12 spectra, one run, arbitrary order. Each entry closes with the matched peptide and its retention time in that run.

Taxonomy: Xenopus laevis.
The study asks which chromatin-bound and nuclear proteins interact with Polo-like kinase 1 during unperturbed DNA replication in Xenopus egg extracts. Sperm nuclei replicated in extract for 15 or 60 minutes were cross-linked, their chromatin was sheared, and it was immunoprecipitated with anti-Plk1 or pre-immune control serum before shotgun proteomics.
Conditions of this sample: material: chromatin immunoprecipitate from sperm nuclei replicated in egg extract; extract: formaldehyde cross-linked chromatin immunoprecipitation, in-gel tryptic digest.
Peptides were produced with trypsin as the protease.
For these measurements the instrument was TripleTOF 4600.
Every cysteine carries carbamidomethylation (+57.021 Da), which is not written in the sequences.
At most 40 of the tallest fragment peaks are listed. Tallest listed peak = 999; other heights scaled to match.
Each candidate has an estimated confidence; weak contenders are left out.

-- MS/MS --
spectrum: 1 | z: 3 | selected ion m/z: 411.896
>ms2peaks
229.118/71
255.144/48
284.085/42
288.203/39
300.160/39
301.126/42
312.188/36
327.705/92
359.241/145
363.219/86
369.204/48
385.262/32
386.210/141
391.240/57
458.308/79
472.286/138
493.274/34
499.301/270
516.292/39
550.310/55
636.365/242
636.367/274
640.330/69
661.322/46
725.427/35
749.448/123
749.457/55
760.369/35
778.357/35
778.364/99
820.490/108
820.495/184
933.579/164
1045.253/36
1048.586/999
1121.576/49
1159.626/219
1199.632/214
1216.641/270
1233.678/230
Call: GQDIALHINPR
Reliability: confident
Ion assignments:
DI internal	229.12
y2-NH3	255.14
b3-NH3	284.09
DIA internal	300.16
y3	386.21
y4	499.30
y9-NH3++	516.29
y5	636.37
y6	749.45
y7	820.49
y8	933.58
y9	1048.59
y10-NH3	1159.63
prec	1233.68
Recorded at 58.7 min

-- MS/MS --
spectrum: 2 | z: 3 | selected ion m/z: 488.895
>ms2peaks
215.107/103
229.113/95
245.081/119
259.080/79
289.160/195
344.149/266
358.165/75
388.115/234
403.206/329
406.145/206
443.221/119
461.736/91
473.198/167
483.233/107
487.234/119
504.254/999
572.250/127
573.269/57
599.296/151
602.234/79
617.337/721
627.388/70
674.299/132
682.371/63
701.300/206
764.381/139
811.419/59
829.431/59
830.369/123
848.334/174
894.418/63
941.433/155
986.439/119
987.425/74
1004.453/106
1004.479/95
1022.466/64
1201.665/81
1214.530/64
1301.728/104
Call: VDEVEEM(ox)LTNNR
Reliability: confident
Ion assignments:
b2	215.11
y2	289.16
b3	344.15
EVE internal	358.17
y3	403.21
b4	443.22
y4-NH3	487.23
y4	504.25
b5	572.25
y5	617.34
y11-H2O++	674.30
b6	701.30
y6	764.38
b7	848.33
y8-H2O	1004.45
y8	1022.47
Recorded at 61.2 min

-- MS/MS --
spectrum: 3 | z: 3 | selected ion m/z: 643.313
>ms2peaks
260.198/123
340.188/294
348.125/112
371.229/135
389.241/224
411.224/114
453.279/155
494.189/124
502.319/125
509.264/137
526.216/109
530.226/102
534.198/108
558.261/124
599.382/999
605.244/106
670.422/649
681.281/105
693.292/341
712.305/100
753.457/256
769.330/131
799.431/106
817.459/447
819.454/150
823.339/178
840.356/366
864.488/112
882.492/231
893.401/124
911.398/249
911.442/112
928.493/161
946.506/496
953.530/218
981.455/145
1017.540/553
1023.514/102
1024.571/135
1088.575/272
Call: AAQDSGYFAAEM(ox)APIELK
Reliability: confident
Ion assignments:
y2	260.20
PIE internal	340.19
AEM(ox) internal	348.13
y3-H2O	371.23
y3	389.24
y4	502.32
y9++	509.26
b6	530.23
y5	599.38
y6	670.42
b7	693.29
y7-CH4SO	753.46
y7-H2O	799.43
y7	817.46
b8-NH3	823.34
b8	840.36
b9-H2O	893.40
b9	911.40
y8-H2O	928.49
y8	946.51
y9	1017.54
y10-CH4SO	1024.57
y10	1088.58
Recorded at 110.2 min

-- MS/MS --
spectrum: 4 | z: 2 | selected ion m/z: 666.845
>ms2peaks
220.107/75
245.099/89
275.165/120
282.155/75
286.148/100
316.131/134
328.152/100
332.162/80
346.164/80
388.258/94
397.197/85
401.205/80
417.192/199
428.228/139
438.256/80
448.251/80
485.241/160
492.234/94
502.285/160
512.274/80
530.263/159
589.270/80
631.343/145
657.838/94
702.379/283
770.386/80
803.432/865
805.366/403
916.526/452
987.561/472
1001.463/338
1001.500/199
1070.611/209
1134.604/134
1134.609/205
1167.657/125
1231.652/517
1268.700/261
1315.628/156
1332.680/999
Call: TPM(ox)AITAENLGAK
Reliability: confident
Ion assignments:
y4	388.26
b5	530.26
y6	631.34
prec-H2O++	657.84
y7	702.38
y8	803.43
y9	916.53
y10	987.56
y11	1134.60
y12	1231.65
Recorded at 62.5 min

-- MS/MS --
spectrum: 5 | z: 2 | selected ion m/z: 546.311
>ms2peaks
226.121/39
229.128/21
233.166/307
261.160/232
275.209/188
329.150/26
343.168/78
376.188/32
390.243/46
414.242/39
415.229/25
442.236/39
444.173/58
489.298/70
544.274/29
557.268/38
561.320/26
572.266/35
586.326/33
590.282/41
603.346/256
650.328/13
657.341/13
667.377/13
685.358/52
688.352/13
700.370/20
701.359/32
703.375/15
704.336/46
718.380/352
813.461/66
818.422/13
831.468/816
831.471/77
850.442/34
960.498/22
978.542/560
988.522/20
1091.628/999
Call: IFLDNVDKK
Reliability: confident
Ion assignments:
a2	233.17
b2	261.16
y2	275.21
FLD internal	376.19
DNVD internal	444.17
y4	489.30
y5-NH3	586.33
y5	603.35
b6-NH3	685.36
y6-H2O	700.37
y6-NH3	701.36
y6	718.38
y7-H2O	813.46
y7	831.47
y8-H2O	960.50
y8	978.54
Recorded at 55.2 min

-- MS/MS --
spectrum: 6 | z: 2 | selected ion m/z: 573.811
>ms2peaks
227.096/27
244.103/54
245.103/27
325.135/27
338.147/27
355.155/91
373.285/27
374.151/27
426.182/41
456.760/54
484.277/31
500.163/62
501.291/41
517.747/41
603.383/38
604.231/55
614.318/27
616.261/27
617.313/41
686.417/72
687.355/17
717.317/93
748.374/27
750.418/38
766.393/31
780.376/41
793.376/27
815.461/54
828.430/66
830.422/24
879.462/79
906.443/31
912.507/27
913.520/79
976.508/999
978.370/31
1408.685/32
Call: AVPEM(ox)TEILK
Reliability: confident
Ion assignments:
y3	373.29
y5	603.38
y6-CH4SO	686.42
y6	750.42
y7-CH4SO	815.46
y7	879.46
y8	976.51
Recorded at 65.0 min

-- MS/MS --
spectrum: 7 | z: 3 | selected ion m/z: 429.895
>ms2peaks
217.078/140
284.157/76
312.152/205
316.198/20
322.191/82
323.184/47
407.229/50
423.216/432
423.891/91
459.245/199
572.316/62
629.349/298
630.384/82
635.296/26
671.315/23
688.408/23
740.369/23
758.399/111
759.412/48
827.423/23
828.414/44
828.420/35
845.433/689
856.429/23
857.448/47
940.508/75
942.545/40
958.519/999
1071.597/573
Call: DTILSEGLHFR
Reliability: confident
Ion assignments:
b2	217.08
b3-H2O	312.15
y2	322.19
y7++	423.22
prec-H2O+++	423.89
y3	459.25
y5	629.35
y6-H2O	740.37
y6	758.40
y7-H2O	827.42
y7-NH3	828.41
y7	845.43
y8-H2O	940.51
y8	958.52
y9	1071.60
Recorded at 99.8 min

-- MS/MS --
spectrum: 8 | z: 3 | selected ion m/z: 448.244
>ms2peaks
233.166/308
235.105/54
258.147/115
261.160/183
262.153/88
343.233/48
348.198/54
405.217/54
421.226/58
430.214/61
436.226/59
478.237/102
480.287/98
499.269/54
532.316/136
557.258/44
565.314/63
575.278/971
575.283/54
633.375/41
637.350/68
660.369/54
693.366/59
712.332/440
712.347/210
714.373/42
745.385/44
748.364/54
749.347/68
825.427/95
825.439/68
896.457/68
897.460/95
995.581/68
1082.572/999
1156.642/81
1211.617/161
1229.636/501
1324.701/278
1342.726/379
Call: IFSVAIHPSESR
Reliability: confident
Ion assignments:
a2	233.17
SVA internal	258.15
b2	261.16
y2	262.15
b3	348.20
FSVA internal	405.22
y4	478.24
y5-H2O	557.26
y5	575.28
y6	712.33
y7	825.43
y8	896.46
y10	1082.57
y11-H2O	1211.62
y11	1229.64
prec	1342.73
Recorded at 67.3 min

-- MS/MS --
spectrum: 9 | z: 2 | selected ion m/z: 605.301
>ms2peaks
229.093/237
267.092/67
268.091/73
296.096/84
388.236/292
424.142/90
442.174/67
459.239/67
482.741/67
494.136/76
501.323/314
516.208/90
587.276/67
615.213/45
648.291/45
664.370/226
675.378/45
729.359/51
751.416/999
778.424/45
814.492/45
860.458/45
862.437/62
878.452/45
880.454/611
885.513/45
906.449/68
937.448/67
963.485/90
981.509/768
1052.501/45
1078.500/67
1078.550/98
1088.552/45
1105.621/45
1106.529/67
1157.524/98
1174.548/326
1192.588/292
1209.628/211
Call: NNTESYLNVR
Reliability: confident
Ion assignments:
b2	229.09
y3	388.24
y8-NH3++	482.74
y4	501.32
y5	664.37
y6	751.42
y7-H2O	862.44
y7	880.45
y8-H2O	963.49
y8	981.51
y9-NH3	1078.50
Recorded at 56.5 min

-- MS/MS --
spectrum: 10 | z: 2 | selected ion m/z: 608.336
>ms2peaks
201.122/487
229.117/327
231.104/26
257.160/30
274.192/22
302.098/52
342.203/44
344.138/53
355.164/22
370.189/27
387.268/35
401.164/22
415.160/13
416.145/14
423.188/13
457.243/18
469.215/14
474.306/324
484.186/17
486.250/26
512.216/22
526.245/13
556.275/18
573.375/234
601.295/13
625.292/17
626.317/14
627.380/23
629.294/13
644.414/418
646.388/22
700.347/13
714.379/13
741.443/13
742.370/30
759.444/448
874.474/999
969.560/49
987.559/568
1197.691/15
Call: DLLDDAVSLVR
Reliability: confident
Ion assignments:
a2	201.12
b2	229.12
y2-NH3	257.16
y2	274.19
b3	342.20
y3	387.27
y4	474.31
y5	573.38
b6-H2O	625.29
y6-NH3	627.38
y6	644.41
y7-H2O	741.44
b7	742.37
y7	759.44
y8	874.47
y9-H2O	969.56
y9	987.56
Recorded at 153.7 min

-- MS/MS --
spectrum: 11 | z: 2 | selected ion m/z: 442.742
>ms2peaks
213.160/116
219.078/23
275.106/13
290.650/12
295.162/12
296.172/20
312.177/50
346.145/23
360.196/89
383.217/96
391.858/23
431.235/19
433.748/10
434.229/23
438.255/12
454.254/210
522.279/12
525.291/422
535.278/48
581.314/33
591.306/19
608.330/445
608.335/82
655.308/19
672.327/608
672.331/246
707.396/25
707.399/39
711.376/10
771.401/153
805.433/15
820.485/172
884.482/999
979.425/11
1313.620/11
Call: LVM(ox)AAAHR
Reliability: confident
Ion assignments:
b2	213.16
y2	312.18
b3	360.20
y3	383.22
b4	431.24
prec-NH3++	434.23
y4	454.25
y5	525.29
y6-CH4SO	608.33
y6	672.33
y7-CH4SO	707.40
y7	771.40
prec	884.48
Recorded at 18.6 min

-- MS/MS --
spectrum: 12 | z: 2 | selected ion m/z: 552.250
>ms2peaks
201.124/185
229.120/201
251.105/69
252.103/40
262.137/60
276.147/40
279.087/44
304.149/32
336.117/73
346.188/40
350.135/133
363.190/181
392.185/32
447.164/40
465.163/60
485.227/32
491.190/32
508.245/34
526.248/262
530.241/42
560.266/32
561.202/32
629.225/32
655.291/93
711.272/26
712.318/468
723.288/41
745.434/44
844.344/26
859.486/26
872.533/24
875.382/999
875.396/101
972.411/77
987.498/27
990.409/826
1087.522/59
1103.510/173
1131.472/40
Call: IDYGEYTDK
Reliability: confident
Ion assignments:
a2	201.12
b2	229.12
y2	262.14
YGE internal	350.14
y3	363.19
b3	392.19
DYGE internal	465.16
y4-H2O	508.25
y4	526.25
y5	655.29
y6	712.32
b6-H2O	723.29
y7	875.38
y8-H2O	972.41
y8	990.41
Recorded at 55.0 min